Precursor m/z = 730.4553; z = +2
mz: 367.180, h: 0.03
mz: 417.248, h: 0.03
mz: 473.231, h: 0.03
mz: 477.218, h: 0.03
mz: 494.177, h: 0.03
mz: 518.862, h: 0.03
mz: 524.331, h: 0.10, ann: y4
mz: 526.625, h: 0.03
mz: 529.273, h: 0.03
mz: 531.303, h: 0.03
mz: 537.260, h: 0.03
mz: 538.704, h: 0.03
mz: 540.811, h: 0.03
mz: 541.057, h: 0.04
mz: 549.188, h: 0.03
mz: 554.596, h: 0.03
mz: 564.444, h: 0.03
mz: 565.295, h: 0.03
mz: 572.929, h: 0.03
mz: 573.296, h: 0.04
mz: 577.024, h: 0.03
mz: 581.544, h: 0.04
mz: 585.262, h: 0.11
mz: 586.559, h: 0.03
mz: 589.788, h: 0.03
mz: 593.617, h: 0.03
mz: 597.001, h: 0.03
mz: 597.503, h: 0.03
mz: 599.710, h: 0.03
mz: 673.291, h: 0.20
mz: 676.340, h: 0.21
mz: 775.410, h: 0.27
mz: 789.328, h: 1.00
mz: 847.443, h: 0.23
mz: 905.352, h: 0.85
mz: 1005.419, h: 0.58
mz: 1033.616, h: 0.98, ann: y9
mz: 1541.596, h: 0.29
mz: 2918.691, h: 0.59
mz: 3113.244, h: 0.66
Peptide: SIILPLLADHVLR 60%
Measured neutral mass: 1458.896 Da

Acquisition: The material is from Clostridioides difficile 630. The study compares the proteomes of Peptoclostridium difficile vegetative cells and spores. 15N-labelled vegetative cells are mixed with unlabelled spores for relative quantification of proteins shared or specific to each cell form. Conditions of this sample: strain: 630; method: 15N metabolic labelling; ZIC-HILIC fractionation; nanoLC FT-ICR MS/MS. Digestion enzyme: trypsin.